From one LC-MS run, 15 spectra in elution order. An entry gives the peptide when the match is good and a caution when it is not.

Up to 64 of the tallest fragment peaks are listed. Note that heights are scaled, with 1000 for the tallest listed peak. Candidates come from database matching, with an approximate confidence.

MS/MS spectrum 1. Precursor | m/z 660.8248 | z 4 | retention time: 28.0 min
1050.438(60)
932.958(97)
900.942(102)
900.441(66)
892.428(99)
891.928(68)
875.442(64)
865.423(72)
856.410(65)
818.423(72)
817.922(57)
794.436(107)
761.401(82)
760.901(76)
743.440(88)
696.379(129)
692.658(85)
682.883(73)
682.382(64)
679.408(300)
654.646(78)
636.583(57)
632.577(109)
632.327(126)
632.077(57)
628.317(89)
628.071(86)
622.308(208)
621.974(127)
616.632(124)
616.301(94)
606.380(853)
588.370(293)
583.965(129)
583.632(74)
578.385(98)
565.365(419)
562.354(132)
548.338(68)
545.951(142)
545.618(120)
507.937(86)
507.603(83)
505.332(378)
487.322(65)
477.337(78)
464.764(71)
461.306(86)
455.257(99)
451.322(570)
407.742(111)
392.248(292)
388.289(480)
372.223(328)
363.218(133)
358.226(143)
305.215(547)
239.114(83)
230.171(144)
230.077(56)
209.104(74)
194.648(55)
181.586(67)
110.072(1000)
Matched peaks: 451.322 y1, 565.365 y2, 679.408 y3, 794.436 y4, 392.248 b1, 505.332 b2, 606.380 b3, 743.440 b4, 372.223 b4^2, 407.742 b5^2, 464.764 b6^2, 548.338 y2-17, 900.441 y13-98^2, 487.322 b2-18, 588.370 b3-18, 363.218 b4-18^2, 696.379 b10-98^2, 760.901 b11-98^2, 817.922 b12-98^2, 477.337 a2, 578.385 a3, 209.104 internal HA, 230.077 internal ND, 239.114 internal TH, 110.072 imm(H), 305.215 intact tag, 761.401 b11-98^2 13C, 818.423 b12-98^2 13C, 900.942 y13-98^2 13C
Best candidate: [+304.2071]-SLTHANS[+79.9663]RTHENNDNNK[+304.2071] [0.55] / [+304.2071]-SLTHANSRT[+79.9663]HENNDNNK[+304.2071] [0.45]

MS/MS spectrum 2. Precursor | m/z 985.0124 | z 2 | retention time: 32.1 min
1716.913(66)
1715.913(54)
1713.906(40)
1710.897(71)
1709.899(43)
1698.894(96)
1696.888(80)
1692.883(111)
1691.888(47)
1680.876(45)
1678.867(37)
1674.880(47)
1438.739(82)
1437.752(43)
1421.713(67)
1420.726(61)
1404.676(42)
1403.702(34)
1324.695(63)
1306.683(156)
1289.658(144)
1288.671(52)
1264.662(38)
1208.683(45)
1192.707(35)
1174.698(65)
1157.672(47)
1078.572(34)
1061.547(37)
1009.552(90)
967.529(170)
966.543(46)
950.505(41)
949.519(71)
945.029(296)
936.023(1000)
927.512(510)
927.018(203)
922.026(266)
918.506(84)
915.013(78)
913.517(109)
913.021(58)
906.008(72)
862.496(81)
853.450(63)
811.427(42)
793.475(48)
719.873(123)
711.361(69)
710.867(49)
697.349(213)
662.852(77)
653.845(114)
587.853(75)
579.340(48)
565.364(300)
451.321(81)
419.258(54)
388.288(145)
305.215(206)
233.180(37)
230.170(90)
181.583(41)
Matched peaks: 451.321 y1, 565.364 y2, 793.475 y4, 419.258 b1, 697.349 b3, 853.450 b4, 1009.552 b5, 862.496 y5-98, 1174.698 y7-98, 587.853 y7-98^2, 1078.572 b6-98, 1306.683 b8-98, 653.845 b8-98^2, 1420.726 b9-98, 710.867 b9-98^2, 936.023 p-98^2, 305.215 intact tag
Best candidate: [+304.2071]-NYDRRS[+79.9663]IDNK[+304.2071] [0.99]
Formula: C68[13C]14H136N21[15N]4O28P
Precursor mass error: +1.4 ppm
Cleavages seen: 7 of 9

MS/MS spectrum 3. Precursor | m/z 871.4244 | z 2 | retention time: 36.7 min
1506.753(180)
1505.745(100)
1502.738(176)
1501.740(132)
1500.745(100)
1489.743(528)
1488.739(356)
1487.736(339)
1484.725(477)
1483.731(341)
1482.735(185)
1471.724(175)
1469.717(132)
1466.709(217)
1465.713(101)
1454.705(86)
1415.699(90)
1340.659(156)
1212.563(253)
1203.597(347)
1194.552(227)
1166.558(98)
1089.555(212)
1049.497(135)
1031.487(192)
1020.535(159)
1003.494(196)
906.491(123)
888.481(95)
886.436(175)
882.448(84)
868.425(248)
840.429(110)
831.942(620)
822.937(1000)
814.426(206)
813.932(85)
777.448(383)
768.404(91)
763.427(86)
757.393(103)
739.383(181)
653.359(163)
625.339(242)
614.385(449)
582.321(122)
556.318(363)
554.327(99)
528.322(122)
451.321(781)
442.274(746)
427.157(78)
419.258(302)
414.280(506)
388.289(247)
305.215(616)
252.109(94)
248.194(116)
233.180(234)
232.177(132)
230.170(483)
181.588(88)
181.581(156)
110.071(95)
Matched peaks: 451.321 y1, 419.258 b1, 582.321 b2, 653.359 b3, 763.427 y4-98, 554.327 a2, 305.215 intact tag
Best candidate: [+304.2071]-NYANNS[+79.9663]NEK[+304.2071] [0.90]
Formula: C58[13C]14H115N16[15N]4O27P
Precursor mass error: +0.8 ppm
Cleavages seen: 4 of 8

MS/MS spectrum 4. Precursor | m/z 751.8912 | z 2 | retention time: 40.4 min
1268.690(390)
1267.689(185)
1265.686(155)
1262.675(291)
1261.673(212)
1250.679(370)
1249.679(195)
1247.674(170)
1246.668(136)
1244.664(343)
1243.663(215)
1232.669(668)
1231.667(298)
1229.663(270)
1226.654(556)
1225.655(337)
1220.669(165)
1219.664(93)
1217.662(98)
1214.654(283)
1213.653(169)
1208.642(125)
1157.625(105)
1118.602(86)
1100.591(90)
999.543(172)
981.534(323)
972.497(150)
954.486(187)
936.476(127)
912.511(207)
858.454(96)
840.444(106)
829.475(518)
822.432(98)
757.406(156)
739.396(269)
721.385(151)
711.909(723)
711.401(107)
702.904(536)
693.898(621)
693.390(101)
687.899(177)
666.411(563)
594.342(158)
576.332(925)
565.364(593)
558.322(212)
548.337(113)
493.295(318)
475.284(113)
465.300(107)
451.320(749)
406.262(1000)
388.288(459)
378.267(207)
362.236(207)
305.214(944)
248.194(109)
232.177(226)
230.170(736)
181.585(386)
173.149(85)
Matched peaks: 451.320 y1, 565.364 y2, 666.411 y3, 829.475 y4, 406.262 b1, 493.295 b2, 548.337 y2-17, 912.511 y5-98, 999.543 y6-98, 475.284 b2-18, 576.332 b3-98, 739.396 b4-98, 840.444 b5-98, 954.486 b6-98, 378.267 a1, 465.300 a2, 702.904 p-98^2, 305.214 intact tag
Best candidate: [+304.2071]-TST[+79.9663]YTNK[+304.2071] [0.75] / [+304.2071]-TSTYT[+79.9663]NK[+304.2071] [0.20]

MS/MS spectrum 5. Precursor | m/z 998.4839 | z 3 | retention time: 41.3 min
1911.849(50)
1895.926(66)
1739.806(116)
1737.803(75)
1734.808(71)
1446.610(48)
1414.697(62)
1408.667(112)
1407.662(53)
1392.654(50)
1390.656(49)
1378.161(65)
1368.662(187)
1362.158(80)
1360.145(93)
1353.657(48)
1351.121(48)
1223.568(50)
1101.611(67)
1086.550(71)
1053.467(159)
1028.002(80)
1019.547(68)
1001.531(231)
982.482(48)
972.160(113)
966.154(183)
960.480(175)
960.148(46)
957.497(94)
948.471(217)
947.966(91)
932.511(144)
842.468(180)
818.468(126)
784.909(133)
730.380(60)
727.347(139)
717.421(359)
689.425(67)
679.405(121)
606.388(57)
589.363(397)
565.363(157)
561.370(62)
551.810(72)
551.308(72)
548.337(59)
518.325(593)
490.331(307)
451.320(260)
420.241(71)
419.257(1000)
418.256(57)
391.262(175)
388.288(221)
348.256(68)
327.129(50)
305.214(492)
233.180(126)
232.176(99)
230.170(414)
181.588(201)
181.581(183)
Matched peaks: 451.320 y1, 565.363 y2, 679.405 y3, 842.468 y4, 957.497 y5, 784.909 y10^2, 947.966 y13^2, 419.257 b1, 518.325 b2, 589.363 b3, 717.421 b4, 818.468 b5, 932.511 b6, 548.337 y2-17, 982.482 y14-98^2, 1001.531 b7-98, 391.262 a1, 490.331 a2, 561.370 a3, 689.425 a4, 327.129 internal PND, 305.214 intact tag
Best candidate: [+304.2071]-NVAQTNS[+79.9663]PNDNNRVQDYNNK[+304.2071] [0.99]
Formula: C108[13C]14H196N35[15N]4O46P
Precursor mass error: +0.4 ppm
Cleavages seen: 13 of 19

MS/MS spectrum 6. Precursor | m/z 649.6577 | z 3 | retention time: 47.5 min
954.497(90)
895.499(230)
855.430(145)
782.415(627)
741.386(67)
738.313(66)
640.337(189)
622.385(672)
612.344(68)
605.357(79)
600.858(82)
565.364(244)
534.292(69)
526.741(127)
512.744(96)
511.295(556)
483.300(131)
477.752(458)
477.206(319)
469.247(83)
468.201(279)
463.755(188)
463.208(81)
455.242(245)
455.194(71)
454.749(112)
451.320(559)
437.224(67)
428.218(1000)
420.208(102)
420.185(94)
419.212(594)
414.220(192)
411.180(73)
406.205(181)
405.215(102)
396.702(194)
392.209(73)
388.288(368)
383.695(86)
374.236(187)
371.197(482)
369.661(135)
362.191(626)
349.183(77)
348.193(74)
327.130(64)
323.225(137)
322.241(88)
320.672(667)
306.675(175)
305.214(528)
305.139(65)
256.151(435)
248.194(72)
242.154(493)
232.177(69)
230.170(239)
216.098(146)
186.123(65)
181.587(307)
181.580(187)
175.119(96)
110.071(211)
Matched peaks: 451.320 y1, 565.364 y2, 622.385 y3, 782.415 y4, 895.499 y5, 305.139 b2^2, 738.313 b3, 369.661 b3^2, 420.185 b4^2, 477.206 b5^2, 526.741 b6^2, 605.357 y3-17, 511.295 b2-98, 256.151 b2-98^2, 640.337 b3-98, 320.672 b3-98^2, 741.386 b4-98, 371.197 b4-98^2, 411.180 b4-18^2, 855.430 b5-98, 428.218 b5-98^2, 468.201 b5-18^2, 954.497 b6-98, 477.752 b6-98^2, 534.292 b7-98^2, 216.098 internal TN, 110.071 imm(H), 305.214 intact tag
Best candidate: [+304.2071]-S[+79.9663]HETNVLC[+57.0215]GNK[+304.2071] [0.99]
Formula: C66[13C]14H134N19[15N]4O28PS
Precursor mass error: -3.4 ppm
Cleavages seen: 9 of 10

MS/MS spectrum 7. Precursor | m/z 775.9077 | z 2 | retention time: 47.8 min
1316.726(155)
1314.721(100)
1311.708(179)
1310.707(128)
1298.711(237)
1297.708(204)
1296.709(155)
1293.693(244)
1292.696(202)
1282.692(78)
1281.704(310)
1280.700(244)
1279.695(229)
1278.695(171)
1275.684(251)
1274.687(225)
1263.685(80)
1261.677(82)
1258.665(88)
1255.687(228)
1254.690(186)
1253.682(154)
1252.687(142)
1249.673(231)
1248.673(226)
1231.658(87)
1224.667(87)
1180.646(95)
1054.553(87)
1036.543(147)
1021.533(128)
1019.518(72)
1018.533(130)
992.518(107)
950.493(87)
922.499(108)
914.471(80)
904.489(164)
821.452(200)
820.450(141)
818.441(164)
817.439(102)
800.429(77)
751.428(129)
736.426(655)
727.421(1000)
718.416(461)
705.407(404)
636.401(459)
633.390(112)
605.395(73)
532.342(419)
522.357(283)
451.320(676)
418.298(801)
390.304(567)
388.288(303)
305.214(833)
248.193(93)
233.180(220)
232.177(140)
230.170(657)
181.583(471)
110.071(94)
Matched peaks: 451.320 y1, 522.357 y2, 636.401 y3, 751.428 y4, 418.298 b1, 532.342 b2, 633.390 b3, 820.450 y5-98, 817.439 b5-98, 390.304 a1, 605.395 a3, 305.214 intact tag
Best candidate: [+304.2071]-INTS[+79.9663]DNAK[+304.2071] [0.99]
Formula: C50[13C]14H110N13[15N]4O24P
Precursor mass error: +0.7 ppm
Cleavages seen: 7 of 7

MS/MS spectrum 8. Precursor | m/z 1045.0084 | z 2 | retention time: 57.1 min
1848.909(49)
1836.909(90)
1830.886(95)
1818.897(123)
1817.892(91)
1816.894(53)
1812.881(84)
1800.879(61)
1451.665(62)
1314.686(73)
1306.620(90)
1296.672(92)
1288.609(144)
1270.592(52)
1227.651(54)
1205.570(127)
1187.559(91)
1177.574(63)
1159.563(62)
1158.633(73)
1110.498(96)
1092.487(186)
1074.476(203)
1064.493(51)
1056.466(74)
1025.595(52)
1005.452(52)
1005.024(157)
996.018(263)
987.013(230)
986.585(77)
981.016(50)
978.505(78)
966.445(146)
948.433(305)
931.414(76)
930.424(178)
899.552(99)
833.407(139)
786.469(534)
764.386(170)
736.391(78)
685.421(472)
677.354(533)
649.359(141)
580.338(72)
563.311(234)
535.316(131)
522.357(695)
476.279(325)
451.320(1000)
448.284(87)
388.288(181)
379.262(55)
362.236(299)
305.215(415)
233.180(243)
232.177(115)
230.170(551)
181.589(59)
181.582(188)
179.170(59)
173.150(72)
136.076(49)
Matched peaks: 451.320 y1, 522.357 y2, 685.421 y3, 786.469 y4, 899.552 y5, 986.585 y6, 1158.633 y8, 362.236 b1, 476.279 b2, 563.311 b3, 677.354 b4, 764.386 b5, 1025.595 y7-18, 1227.651 y9-98, 1314.686 y10-98, 833.407 b6-98, 948.433 b7-98, 1005.452 b8-98, 1092.487 b9-98, 1205.570 b10-98, 1306.620 b11-98, 448.284 a2, 535.316 a3, 649.359 a4, 736.391 a5, 996.018 p-98^2, 136.076 imm(Y), 305.215 intact tag
Best candidate: [+304.2071]-GNSNSS[+79.9663]DGSITYAK[+304.2071] [0.75] / [+304.2071]-GNSNSSDGS[+79.9663]ITYAK[+304.2071] [0.25]

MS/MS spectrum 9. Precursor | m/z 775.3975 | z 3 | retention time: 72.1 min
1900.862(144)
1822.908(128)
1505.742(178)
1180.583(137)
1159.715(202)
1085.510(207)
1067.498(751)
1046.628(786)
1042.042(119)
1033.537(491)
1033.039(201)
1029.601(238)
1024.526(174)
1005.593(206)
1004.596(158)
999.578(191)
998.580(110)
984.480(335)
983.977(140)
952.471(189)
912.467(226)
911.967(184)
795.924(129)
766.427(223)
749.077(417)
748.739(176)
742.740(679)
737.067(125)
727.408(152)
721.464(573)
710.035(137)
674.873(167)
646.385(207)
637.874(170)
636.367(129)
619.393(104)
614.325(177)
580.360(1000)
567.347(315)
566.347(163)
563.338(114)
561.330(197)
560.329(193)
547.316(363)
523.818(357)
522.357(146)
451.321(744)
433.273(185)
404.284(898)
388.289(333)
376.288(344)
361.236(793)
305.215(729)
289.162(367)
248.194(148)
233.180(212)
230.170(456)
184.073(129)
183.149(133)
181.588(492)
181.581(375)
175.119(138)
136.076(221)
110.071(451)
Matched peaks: 451.321 y1, 721.464 y3, 361.236 y3^2, 1046.628 y6, 523.818 y6^2, 1159.715 y7, 580.360 y7^2, 637.874 y8^2, 795.924 y11^2, 404.284 b1, 567.347 b2, 1029.601 y6-17, 911.967 y13-98^2, 636.367 b3-98, 952.471 b6-98, 1067.498 b7-98, 1180.583 b8-98, 1505.742 b11-98, 376.288 a1, 742.740 p-98^3, 136.076 imm(Y), 305.215 intact tag, 912.467 y13-98^2 13C
Best candidate: [+304.2071]-VYS[+79.9663]SNDDIPLDNRK[+304.2071] [0.95]
Formula: C85[13C]14H161N22[15N]4O35P
Precursor mass error: +0.0 ppm
Cleavages seen: 8 of 13

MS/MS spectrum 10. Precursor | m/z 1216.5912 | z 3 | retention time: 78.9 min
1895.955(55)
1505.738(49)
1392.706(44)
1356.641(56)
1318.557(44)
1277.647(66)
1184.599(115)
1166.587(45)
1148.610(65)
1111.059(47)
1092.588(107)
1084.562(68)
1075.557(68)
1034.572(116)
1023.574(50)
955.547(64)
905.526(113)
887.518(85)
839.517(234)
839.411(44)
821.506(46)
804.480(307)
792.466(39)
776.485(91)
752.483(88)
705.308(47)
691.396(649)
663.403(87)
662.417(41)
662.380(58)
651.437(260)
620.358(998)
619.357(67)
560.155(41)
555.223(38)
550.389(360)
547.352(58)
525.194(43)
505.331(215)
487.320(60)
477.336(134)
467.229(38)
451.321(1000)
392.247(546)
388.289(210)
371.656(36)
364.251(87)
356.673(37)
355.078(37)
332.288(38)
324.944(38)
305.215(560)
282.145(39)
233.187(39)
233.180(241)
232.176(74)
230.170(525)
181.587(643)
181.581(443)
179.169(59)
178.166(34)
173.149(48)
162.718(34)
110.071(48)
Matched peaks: 451.321 y1, 550.389 y2, 651.437 y3, 752.483 y4, 839.517 y5, 392.247 b1, 505.331 b2, 620.358 b3, 691.396 b4, 804.480 b5, 905.526 b6, 1034.572 b7, 1148.610 b8, 1277.647 b9, 1505.738 b11, 821.506 y5-18, 1023.574 y7-98, 487.320 b2-18, 887.518 b6-18, 1075.557 b14-17^2, 1111.059 b15-17^2, 364.251 a1, 477.336 a2, 663.403 a4, 776.485 a5, 547.352 internal NK[+304.2071], 662.380 internal K[+304.2071]ND, 305.215 intact tag
Best candidate: [+304.2071]-SIDALTENENNK[+304.2071]NDAEC[+57.0215]S[+79.9663]DSTTVK[+304.2071] [0.95]
Formula: C128[13C]21H247N34[15N]6O60PS
Precursor mass error: +0.7 ppm
Cleavages seen: 15 of 23

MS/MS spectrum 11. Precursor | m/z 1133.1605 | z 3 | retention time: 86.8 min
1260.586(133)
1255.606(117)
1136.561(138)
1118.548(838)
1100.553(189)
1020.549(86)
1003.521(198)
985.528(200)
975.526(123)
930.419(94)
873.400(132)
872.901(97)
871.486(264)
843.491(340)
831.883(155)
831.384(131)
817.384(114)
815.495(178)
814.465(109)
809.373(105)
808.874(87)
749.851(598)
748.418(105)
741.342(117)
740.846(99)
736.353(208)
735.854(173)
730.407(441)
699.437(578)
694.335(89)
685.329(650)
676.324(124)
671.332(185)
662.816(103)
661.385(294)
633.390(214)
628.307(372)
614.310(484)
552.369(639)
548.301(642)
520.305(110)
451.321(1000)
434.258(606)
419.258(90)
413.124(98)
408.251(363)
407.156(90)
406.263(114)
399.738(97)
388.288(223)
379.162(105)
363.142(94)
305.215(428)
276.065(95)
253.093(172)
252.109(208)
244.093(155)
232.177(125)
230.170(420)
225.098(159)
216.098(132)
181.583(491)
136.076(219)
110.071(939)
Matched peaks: 451.321 y1, 552.369 y2, 699.437 y3, 814.465 y4, 871.486 y5, 985.528 y6, 1100.553 y7, 1260.586 y8, 434.258 b1, 548.301 b2, 661.385 b3, 730.407 b4-98, 843.491 b5-98, 1003.521 b6-98, 1118.548 b7-98, 1255.606 b8-98, 628.307 b8-98^2, 685.329 b9-98^2, 749.851 b10-98^2, 831.384 b11-98^2, 406.263 a1, 520.305 a2, 633.390 a3, 216.098 internal TN, 225.098 internal DH-28, 244.093 internal NE, 252.109 internal HN, 253.093 internal DH, 276.065 internal C[+57.0215]D, 379.162 internal YTN, 407.156 internal NEY, 413.124 internal C[+57.0215]DH, 110.071 imm(H), 136.076 imm(Y), 305.215 intact tag, 831.883 b11-98^2 13C
Best candidate: [+304.2071]-ENLS[+79.9663]LC[+57.0215]DHNEYTNYC[+57.0215]DNGDFTK[+304.2071] [0.99]
Formula: C128[13C]14H212N33[15N]4O53PS2
Precursor mass error: +1.0 ppm
Cleavages seen: 11 of 21

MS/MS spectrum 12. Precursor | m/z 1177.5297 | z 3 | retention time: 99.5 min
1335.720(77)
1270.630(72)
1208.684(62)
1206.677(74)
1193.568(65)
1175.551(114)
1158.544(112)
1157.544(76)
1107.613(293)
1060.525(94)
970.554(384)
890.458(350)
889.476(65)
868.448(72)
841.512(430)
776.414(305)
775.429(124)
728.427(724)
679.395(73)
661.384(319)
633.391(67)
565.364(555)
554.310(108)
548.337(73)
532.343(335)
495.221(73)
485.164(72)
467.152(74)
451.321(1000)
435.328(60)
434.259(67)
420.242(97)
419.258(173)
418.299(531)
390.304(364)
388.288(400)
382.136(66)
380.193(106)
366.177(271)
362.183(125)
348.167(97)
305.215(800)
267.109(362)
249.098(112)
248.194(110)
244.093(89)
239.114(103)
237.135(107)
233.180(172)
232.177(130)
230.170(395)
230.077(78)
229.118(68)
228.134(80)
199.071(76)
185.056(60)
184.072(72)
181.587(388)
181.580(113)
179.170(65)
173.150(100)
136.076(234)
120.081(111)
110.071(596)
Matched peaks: 451.321 y1, 565.364 y2, 728.427 y3, 841.512 y4, 970.554 y5, 1107.613 y6, 554.310 y6^2, 1206.677 y7, 1335.720 y8, 418.299 b1, 532.343 b2, 661.384 b3, 775.429 b4, 889.476 b5, 548.337 y2-17, 390.304 a1, 633.391 a3, 229.118 internal DI, 230.077 internal DN, 237.135 internal VH, 239.114 internal HE-28, 244.093 internal NE, 249.098 internal HE-18, 267.109 internal HE, 348.167 internal EVH-18, 362.183 internal HEI-18, 366.177 internal EVH, 380.193 internal HEI, 495.221 internal EVHE, 110.071 imm(H), 136.076 imm(Y), 305.215 intact tag
Best candidate: [+304.2071]-INENNT[+79.9663]S[+79.9663]DIESDNGEVEVHEIYNK[+304.2071] [0.45] / [+304.2071]-INENNTS[+79.9663]DIES[+79.9663]DNGEVEVHEIYNK[+304.2071] [0.30] / [+304.2071]-INENNT[+79.9663]SDIES[+79.9663]DNGEVEVHEIYNK[+304.2071] [0.25]

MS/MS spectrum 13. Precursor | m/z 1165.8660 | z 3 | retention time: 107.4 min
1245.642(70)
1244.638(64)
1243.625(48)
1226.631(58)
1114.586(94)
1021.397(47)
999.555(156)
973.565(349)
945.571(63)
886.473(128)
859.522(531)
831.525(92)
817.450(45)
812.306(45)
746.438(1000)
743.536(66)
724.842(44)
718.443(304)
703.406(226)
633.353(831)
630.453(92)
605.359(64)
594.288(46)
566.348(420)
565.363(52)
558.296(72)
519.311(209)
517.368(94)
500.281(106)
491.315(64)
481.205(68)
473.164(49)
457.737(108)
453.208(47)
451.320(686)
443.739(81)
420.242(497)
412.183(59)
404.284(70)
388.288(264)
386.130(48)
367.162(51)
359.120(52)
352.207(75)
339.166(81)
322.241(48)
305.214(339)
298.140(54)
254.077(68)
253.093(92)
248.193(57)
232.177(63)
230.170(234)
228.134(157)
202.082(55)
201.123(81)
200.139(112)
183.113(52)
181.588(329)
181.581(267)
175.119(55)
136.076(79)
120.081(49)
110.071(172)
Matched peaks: 451.320 y1, 566.348 y2, 703.406 y3, 352.207 y3^2, 817.450 y4, 420.242 b1, 519.311 b2, 633.353 b3, 746.438 b4, 859.522 b5, 973.565 b6, 886.473 y5-98, 443.739 y5-98^2, 999.555 y6-98, 500.281 y6-98^2, 1114.586 y7-98, 1243.625 y8-98, 1244.638 b9-98, 491.315 a2, 605.359 a3, 718.443 a4, 831.525 a5, 945.571 a6, 200.139 internal NL-28, 202.082 internal NS, 228.134 internal NL, 253.093 internal HD, 359.120 internal EDN, 473.164 internal EDNN, 110.071 imm(H), 305.214 intact tag, 1245.642 b9-98 13C
Best candidate: [+304.2071]-DVNLINSS[+79.9663]DINLEDNNEDIS[+79.9663]NHDK[+304.2071] [0.60] / [+304.2071]-DVNLINS[+79.9663]SDINLEDNNEDIS[+79.9663]NHDK[+304.2071] [0.40]

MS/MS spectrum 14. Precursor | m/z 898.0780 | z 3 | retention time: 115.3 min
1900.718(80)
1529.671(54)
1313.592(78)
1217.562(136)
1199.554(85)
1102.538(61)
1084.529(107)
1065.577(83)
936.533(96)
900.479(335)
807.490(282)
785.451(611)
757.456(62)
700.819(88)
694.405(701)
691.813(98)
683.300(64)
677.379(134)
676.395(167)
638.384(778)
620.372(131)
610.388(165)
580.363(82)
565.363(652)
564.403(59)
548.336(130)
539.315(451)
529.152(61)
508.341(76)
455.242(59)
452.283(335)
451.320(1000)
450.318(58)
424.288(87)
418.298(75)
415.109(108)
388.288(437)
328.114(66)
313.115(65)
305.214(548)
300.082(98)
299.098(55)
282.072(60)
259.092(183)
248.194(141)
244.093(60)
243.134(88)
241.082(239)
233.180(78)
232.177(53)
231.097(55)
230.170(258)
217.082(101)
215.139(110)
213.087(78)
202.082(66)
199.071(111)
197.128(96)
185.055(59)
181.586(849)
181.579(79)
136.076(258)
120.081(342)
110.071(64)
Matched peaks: 451.320 y1, 565.363 y2, 694.405 y3, 807.490 y4, 936.533 y5, 1065.577 y6, 452.283 b1, 539.315 b2, 638.384 b3, 785.451 b4, 900.479 b5, 1102.538 b7, 1217.562 b8, 548.336 y2-17, 676.395 y3-18, 677.379 y3-17, 620.372 b3-18, 1084.529 b7-18, 1199.554 b8-18, 1313.592 b9-18, 1529.671 b11-98, 424.288 a1, 610.388 a3, 757.456 a4, 215.139 internal EI-28, 231.097 internal EE-28, 241.082 internal EE-18, 243.134 internal EI, 244.093 internal EN, 259.092 internal EE, 120.081 imm(F), 305.214 intact tag
Best candidate: [+304.2071]-FSVFDSDDNS[+79.9663]EEEIENK[+304.2071] [0.90] / [+304.2071]-FSVFDS[+79.9663]DDNSEEEIENK[+304.2071] [0.10]
Formula: C100[13C]14H173N22[15N]4O46P
Precursor mass error: +1.3 ppm
Cleavages seen: 13 of 16

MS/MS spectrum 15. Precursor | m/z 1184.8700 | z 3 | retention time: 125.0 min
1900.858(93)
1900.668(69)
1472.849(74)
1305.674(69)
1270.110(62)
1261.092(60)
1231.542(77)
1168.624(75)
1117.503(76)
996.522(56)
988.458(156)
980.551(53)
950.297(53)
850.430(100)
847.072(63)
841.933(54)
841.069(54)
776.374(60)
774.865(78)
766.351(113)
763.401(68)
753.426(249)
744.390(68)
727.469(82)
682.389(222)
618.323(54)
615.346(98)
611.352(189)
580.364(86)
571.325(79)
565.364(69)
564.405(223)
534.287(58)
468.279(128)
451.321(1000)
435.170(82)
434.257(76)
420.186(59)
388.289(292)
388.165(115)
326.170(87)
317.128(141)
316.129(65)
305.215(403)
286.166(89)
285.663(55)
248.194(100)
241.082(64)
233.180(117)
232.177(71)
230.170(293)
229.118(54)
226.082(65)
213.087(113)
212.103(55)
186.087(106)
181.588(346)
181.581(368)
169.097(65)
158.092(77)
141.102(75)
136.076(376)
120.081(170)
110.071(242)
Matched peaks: 451.321 y1, 564.405 y2, 727.469 y3, 468.279 b1, 615.346 b2, 744.390 b3, 988.458 b5, 1117.503 b6, 1231.542 b7, 1168.624 y7-98, 1305.674 y8-98, 110.071 imm(H), 120.081 imm(F), 136.076 imm(Y), 305.215 intact tag
Best candidate: [+304.2071]-YFEEDENYS[+79.9663]LVNYVHS[+79.9663]DQEYIK[+304.2071] [0.45] / [+304.2071]-YFEEDENYSLVNY[+79.9663]VHS[+79.9663]DQEYIK[+304.2071] [0.25] / [+304.2071]-YFEEDENY[+79.9663]SLVNYVHS[+79.9663]DQEYIK[+304.2071] [0.25]

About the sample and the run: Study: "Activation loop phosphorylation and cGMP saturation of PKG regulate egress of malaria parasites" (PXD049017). The sample derives from Plasmodium falciparum 3D7. The study examines how stimulation loop phosphorylation (T695) and cGMP binding regulate the Plasmodium falciparum cGMP-dependent protein kinase PKG during egress. Schizonts from a PKG-GFP control line and rapamycin-treated T695A and T695E mutant lines were synchronised with compound 2, released for 15 minutes, and profiled by TMTpro 18-plex phosphoproteomics. All conditions are mixed in each run. Experimental condition: strain: 3D7; material: schizonts; treatment: compound 2 for 2 h then washout for 15 min; extract: phosphopeptides (SMOAC TiO2 and Fe-NTA), high pH reversed-phase fraction; tmt mix: PKG-GFP control, pkg T695A and pkg T695E lines (rapamycin treated), 3 biological x 2 technical replicates; fraction: 4. The digest was prepared with trypsin. Fragment spectra were generated by HCD and measured on Orbitrap Eclipse.